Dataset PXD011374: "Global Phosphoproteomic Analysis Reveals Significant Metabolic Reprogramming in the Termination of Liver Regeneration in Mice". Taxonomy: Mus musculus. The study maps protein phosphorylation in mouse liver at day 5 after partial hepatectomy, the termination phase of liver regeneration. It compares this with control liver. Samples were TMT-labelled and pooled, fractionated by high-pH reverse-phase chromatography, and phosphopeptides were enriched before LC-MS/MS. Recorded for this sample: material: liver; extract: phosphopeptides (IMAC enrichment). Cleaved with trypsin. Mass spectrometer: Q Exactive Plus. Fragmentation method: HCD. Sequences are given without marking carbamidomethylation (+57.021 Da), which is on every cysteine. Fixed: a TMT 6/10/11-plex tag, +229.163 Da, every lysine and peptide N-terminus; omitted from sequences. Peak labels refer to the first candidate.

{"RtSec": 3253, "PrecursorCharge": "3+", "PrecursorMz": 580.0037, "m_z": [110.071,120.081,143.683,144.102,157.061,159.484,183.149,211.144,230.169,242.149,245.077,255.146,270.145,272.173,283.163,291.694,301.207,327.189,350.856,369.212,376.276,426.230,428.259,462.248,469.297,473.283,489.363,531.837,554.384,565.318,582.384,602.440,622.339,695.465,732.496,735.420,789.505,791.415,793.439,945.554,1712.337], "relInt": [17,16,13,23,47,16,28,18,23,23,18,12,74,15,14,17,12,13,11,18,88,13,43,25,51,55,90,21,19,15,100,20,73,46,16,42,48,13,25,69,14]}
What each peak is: 272.17 y2 | 428.26 y4 | 565.32 y5 | 283.16 y5 2+ | 622.34 y6 | 735.42 y7 | 945.55 y9 | 473.28 y9 2+ | 301.21 b1 | 793.44 b5 | 255.15 y2-NH3 | 469.30 b3-H3PO4 | 582.38 b4-H3PO4 | 695.47 b5-H3PO4 | 183.15 int. LP-CO | 211.14 int. LP | 110.07 Imm-H | 230.17 tag ion
Best match: AVS[+79.9663]ILPLLGHGVPR
Posterior probability: 99%
Competing matches: nothing close
Modifications: phosphorylation on S3; Formula: C74[13C]4H134N20[15N]O21P; Calculated monoisotopic mass: 1736.9905 Da; Mass error: -0.7 ppm; Explained intensity: 50%; Organism: Mus musculus; Observed mass: 1736.989 Da; Residues the ladder does not order: V2-L5, P6-L7, G11-V12, P13-R14